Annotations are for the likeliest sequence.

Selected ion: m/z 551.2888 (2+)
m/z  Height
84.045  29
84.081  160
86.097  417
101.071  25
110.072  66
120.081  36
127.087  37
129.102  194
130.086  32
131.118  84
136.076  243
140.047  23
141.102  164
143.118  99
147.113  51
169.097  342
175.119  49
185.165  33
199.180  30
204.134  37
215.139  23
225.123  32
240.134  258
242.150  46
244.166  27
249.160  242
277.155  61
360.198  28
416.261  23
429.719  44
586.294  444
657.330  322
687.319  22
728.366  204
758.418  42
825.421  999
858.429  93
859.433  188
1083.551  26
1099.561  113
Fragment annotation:
825.42 → y(8)
586.29 → y(5)
86.10 → imm(L/I)
169.10 → int. PA
657.33 → y(6)
240.13 → int. PAA
136.08 → imm(Y)
249.16 → a(2)
728.37 → y(7)
141.10 → int. PA-CO
277.16 → b(2)
175.12 → y(1)
84.05 → imm(E-H2O)
360.20 → y(3)
Ranked matches:
#1 LYPAAPENAR (confidence 0.99)
Chemical formula: C49H76N14O15
Error: +1.4 ppm
Intensity explained: 71%
Bond coverage: 6 of 9
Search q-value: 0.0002
Observed mass: 1100.563 Da
Order not shown by the fragments: L1-Y2, P6-E7, N8-A9

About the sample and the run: Sample from Nematostella vectensis. Proteins were digested with trypsin. The data come from Q Exactive. Peaks come from MaxQuant's processed lists, in which most multiply charged fragments are given as 1+.